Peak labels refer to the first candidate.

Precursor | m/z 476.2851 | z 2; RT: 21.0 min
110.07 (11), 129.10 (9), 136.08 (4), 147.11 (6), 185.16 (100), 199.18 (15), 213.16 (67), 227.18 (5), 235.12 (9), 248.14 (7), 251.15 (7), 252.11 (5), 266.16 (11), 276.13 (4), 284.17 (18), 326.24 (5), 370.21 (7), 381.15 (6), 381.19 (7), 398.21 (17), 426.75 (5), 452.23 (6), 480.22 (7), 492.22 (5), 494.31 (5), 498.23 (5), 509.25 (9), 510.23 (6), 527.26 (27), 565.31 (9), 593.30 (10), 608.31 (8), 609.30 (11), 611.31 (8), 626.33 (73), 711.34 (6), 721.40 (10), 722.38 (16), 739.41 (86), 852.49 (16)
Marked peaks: 147.11 y1, 284.17 y2, 398.21 y3, 527.26 y4, 626.33 y5, 739.41 y6, 370.21 y6++, 852.49 y7, 426.75 y7++, 213.16 b2, 326.24 b3, 129.10 y1-H2O, 266.16 y2-H2O, 381.19 y3-NH3, 509.25 y4-H2O, 510.23 y4-NH3, 608.31 y5-H2O, 609.30 y5-NH3, 721.40 y6-H2O, 722.38 y6-NH3, 185.16 a2, 199.18 int LI-CO, 227.18 int LI, 252.11 int NH, 381.15 int ENH, 480.22 int VENH, 110.07 immonium H
Sequences that fit: {"VLIVENHK": "99%"}
Mods: none; Calculated monoisotopic mass: 950.5549 Da; Source protein: Peptidase subfamily M16B-like protein (Fjoh_1543, A5FJP3); Location: 49-56; Observed mass: 950.556 Da

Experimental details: Sample species: Flavobacterium johnsoniae UW101. The peptides come from proteins digested with trypsin. The instrument was Orbitrap Fusion Lumos.